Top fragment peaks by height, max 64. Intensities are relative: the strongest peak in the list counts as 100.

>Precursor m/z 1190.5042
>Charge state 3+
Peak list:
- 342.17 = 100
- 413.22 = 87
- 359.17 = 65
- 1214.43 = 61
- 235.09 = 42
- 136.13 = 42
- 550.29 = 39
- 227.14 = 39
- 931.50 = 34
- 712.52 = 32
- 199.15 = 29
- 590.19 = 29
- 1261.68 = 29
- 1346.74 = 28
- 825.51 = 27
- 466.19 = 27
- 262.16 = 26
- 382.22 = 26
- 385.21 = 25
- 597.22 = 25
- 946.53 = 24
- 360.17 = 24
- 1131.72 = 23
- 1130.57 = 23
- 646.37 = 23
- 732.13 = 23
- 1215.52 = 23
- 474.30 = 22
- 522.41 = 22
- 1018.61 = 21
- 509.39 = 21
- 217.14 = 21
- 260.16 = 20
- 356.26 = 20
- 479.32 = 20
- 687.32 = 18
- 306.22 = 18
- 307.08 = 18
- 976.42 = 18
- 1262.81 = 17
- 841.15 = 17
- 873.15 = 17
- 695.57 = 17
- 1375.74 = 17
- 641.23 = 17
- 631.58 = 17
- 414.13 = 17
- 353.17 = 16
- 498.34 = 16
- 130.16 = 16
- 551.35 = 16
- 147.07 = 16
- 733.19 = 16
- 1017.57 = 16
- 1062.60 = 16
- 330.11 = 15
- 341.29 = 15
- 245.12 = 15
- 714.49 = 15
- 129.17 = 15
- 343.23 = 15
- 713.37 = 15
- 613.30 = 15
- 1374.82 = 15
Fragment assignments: y1 147.07, y2 262.16, y3 359.17, y4 474.30, y8 976.42, b2 245.12, b3 342.17, b4 479.32, b5 550.29, b7^2 353.17, b9 931.50, b9^2 466.19, b10 1062.60, b12 1261.68, b12^2 631.58, y1-18 129.17, b2-18 227.14, a2 217.14, a13 1346.74, b5 iso1 551.35, b12 iso1 1262.81
Possible peptides:
* MLPHAPGVQMQAIPEDAIPEES(+79.97)GDEDEEDPDK, confident, 99%
Precursor error: +0.2 ppm
Share of listed intensity explained: 37%
Bonds covered: 13 of 31
From protein: Histone deacetylase 1 (Hdac1, O09106)
Residues: 372-403
Protein's organism: Mus musculus
Measured neutral mass: 3568.491 Da

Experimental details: The specimen is from Mus musculus. Measurements were performed with Orbitrap Fusion Lumos as the instrument. Fragment tolerance: 0.5 m/z.